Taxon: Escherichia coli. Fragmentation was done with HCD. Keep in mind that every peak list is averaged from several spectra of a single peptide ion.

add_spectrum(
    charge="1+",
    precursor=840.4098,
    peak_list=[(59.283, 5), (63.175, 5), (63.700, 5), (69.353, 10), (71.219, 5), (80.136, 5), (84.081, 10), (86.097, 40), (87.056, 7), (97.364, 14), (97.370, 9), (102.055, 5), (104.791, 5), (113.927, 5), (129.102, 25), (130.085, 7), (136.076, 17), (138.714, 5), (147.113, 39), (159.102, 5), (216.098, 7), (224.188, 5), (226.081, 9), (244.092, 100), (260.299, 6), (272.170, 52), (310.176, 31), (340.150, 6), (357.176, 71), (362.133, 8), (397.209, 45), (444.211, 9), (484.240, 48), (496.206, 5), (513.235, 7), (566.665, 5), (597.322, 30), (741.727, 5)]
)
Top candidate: NELSSYK 0.99
Modified residues: none | Molecular formula: C36H57N9O14 | Calculated mass: 839.4025 Da | Intensity explained: 72% | Bonds covered: 5 of 6 | From protein: Proline--tRNA ligase (proS, P16659) | Location: 120-126 | Order not fixed by the main ion series: N1-E2
Ions assigned: 84.081: imm. K-NH3, 86.097: imm. L/I, 87.056: a(1), 102.055: imm. E, 129.102: y(1)-H2O, 136.076: imm. Y, 147.113: y(1), 216.098: a(2), 244.092: b(2), 310.176: y(2), 357.176: b(3), 397.209: y(3), 444.211: b(4), 484.240: y(4), 513.235: b(5)-H2O, 597.322: y(5)